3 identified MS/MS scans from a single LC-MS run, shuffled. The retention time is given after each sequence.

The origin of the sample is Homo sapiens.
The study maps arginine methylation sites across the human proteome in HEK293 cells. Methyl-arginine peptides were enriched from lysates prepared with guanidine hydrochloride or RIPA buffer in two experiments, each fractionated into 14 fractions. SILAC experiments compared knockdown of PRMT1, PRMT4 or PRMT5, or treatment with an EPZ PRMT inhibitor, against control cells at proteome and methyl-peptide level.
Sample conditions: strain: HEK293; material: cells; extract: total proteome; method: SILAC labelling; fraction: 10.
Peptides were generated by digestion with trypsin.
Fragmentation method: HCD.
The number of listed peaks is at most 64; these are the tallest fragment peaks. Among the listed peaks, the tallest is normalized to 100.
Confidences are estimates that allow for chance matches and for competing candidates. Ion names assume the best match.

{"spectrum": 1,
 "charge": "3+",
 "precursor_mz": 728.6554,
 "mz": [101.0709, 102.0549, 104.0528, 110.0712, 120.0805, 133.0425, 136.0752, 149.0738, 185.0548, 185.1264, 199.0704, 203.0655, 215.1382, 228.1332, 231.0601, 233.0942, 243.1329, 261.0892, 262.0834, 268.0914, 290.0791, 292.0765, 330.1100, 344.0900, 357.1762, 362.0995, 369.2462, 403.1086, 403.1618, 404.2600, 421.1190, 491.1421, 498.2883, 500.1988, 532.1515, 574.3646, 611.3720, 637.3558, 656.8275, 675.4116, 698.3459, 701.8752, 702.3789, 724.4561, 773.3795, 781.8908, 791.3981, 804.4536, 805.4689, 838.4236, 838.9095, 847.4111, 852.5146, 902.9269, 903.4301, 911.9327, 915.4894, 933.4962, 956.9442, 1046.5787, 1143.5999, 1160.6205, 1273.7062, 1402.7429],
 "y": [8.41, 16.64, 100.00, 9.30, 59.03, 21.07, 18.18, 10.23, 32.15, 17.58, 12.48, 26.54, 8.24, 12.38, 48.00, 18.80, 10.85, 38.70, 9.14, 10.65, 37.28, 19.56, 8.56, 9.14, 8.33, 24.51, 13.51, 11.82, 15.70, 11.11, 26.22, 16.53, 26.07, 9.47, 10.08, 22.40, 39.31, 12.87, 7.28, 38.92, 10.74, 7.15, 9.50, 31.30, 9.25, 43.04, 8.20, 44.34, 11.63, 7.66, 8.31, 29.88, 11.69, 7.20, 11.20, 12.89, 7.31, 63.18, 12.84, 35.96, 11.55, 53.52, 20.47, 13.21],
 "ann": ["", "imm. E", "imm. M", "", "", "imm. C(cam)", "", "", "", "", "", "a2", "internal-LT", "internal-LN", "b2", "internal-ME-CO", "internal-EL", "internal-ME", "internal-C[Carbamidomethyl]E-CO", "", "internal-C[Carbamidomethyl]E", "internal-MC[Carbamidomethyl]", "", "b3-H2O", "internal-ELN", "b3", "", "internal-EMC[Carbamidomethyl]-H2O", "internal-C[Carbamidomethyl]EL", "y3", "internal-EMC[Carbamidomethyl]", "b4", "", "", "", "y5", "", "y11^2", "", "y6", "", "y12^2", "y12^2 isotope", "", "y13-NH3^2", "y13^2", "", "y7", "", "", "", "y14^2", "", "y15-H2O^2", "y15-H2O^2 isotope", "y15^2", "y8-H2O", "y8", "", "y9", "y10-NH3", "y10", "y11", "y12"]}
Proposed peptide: DDMEMC[Carbamidomethyl]ELNLEETGLTRK
How sure: firm
Runners-up: nothing close
Eluted at 54.7 min

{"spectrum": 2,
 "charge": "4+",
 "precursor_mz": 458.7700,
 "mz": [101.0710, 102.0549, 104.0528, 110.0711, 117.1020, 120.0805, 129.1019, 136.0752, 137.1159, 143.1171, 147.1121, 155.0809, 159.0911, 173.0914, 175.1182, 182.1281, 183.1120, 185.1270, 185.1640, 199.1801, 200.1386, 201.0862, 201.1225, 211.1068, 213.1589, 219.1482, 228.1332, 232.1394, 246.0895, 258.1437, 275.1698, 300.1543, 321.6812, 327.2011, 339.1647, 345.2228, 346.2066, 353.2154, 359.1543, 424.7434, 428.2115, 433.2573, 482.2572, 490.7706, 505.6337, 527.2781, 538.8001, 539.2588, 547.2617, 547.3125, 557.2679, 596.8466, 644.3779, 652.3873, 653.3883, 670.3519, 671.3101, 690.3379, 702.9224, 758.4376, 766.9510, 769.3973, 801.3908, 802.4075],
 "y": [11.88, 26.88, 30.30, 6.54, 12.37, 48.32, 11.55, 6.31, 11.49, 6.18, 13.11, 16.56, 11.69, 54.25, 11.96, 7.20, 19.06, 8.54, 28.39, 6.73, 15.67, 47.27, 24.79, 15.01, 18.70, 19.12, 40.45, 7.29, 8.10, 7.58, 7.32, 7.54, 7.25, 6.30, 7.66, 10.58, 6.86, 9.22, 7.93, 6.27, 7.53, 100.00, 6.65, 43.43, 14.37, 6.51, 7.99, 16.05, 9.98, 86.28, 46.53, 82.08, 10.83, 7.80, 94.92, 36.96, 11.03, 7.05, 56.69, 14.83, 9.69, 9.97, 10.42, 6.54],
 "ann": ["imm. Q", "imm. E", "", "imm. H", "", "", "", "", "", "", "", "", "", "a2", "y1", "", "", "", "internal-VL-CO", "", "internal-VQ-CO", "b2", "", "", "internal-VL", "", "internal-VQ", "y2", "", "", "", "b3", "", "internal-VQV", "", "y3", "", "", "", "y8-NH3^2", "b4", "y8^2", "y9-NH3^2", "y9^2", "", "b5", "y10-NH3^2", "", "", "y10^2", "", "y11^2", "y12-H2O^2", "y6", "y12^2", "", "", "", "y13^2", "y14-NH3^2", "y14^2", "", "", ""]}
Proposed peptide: AEVQVLVLDGRGHLLGR
How sure: good
Runners-up: nothing close
Eluted at 50.0 min

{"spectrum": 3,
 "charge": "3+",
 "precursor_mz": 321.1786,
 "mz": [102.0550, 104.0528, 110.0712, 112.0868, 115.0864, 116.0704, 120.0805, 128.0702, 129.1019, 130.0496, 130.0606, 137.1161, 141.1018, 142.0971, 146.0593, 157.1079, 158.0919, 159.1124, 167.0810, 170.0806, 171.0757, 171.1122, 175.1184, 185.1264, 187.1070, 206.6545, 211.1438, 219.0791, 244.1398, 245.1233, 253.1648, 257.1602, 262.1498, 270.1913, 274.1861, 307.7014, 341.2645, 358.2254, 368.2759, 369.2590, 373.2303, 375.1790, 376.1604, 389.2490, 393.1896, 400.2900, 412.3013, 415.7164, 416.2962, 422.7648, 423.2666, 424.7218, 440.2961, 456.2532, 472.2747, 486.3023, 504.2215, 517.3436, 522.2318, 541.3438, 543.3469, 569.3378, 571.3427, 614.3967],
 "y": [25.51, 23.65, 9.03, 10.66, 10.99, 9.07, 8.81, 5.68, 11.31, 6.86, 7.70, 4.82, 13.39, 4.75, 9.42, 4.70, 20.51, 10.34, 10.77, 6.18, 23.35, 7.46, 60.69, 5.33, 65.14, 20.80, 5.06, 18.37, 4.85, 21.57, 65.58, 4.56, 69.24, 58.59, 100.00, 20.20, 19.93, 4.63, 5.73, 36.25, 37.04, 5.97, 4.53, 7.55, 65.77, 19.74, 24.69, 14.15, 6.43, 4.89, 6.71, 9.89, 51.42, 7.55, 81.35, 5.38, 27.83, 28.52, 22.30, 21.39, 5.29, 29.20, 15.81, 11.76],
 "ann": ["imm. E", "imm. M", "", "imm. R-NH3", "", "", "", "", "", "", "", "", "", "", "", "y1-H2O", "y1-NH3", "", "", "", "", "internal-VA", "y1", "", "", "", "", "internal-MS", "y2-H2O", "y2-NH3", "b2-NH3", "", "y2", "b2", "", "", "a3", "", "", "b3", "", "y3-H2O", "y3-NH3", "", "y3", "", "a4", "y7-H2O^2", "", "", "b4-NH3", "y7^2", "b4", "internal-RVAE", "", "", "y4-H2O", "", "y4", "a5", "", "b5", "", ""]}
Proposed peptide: LRVAEMSR
How sure: firm
Runners-up: nothing close
Eluted at 15.0 min